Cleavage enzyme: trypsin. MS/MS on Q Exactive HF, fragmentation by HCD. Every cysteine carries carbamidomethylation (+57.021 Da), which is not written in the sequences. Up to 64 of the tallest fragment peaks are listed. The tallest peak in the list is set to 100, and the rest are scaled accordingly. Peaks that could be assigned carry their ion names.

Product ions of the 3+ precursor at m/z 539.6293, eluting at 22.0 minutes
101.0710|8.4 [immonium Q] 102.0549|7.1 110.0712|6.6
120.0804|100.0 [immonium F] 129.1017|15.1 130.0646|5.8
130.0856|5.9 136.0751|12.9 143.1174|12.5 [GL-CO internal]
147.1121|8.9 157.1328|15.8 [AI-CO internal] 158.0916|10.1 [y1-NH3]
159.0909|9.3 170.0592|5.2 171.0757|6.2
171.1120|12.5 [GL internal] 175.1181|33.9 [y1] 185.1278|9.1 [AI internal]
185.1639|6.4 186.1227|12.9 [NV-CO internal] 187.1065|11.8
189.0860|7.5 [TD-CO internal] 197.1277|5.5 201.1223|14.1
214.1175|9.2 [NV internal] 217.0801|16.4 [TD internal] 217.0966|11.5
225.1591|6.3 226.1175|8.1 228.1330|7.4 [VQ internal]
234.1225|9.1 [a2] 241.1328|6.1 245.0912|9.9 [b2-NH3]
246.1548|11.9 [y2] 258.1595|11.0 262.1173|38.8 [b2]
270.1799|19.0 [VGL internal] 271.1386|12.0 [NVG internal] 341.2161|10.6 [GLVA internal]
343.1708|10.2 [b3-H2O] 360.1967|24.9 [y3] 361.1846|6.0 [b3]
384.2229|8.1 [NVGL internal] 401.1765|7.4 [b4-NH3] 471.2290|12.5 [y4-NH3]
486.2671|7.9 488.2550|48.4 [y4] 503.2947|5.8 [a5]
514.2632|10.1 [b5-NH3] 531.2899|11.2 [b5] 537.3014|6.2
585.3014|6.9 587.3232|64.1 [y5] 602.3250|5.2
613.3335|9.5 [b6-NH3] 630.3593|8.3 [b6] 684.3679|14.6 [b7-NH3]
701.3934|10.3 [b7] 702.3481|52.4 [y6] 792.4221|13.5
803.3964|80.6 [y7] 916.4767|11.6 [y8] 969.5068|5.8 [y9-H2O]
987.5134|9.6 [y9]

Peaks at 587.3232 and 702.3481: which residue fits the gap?
The two peaks differ by 115.0249; this matches aspartate (D), residue mass 115.0269.

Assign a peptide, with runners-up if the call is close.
{"FNVGLVAITDVQNAR": "near certain"}

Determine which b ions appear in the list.
b2, b3, b5, b6 and b7.

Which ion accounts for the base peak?
That peak, m/z 120.0804, is immonium F: the immonium ion of phenylalanine.